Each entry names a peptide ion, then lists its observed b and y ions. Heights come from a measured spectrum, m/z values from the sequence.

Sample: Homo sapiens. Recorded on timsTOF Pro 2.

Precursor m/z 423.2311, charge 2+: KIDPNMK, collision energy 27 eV
242.186,15 b2
278.153,16 y2
357.213,14 b3
392.196,18 y3
454.266,12 b4
489.249,100 y4
568.309,4 b5
604.276,44 y5
699.349,17 b6
717.360,18 y6

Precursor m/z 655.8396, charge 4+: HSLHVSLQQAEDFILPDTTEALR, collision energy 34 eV
288.203,4 y2
295.169,20 y5(2+)
331.174,8 b6(2+)
338.182,14 b3
359.240,17 y3
387.716,18 b7(2+)
451.733,23 y8(2+)
451.746,15 b8(2+)
475.241,15 b4
488.283,13 y4
508.275,3 y9(2+)
515.775,18 b9(2+)
551.294,23 b10(2+)
574.310,15 b5
589.330,11 y5
615.815,23 b11(2+)
661.342,5 b6
673.328,100 b12(2+)
690.378,13 y6
746.863,36 b13(2+)
774.426,6 b7
803.405,14 b14(2+)
805.405,25 y7
902.458,59 y8
902.484,17 b8
908.473,4 b16(2+)
1015.542,4 y9
1101.580,7 b10

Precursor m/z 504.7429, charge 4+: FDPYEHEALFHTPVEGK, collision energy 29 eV
263.103,68 b2
333.177,14 y3
384.206,47 y7(2+)
432.245,79 y4
514.282,44 y9(2+)
523.219,67 b4
529.298,96 y5
549.801,75 y10(2+)
630.346,49 y6
682.852,57 y12(2+)
744.333,32 b12(2+)
747.373,38 y13(2+)
767.405,43 y7
828.904,100 y14(2+)
842.394,38 b14(2+)
877.431,38 y15(2+)

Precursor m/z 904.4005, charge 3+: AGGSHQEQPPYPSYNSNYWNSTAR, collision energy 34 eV
434.236,50 y4
495.225,87 b10(2+)
548.279,39 y5
576.757,37 b11(2+)
625.283,69 b12(2+)
667.279,20 b7
668.799,43 b13(2+)
734.358,59 y6
780.347,91 y13(2+)
795.338,59 b8
807.353,74 b15(2+)
958.932,43 y16(2+)
1152.507,100 b11
1212.539,24 y10

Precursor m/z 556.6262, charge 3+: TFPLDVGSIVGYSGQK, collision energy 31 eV
346.176,27 b3
419.225,100 y4
582.288,100 y5
639.310,96 y6
730.377,58 b7
738.378,29 y7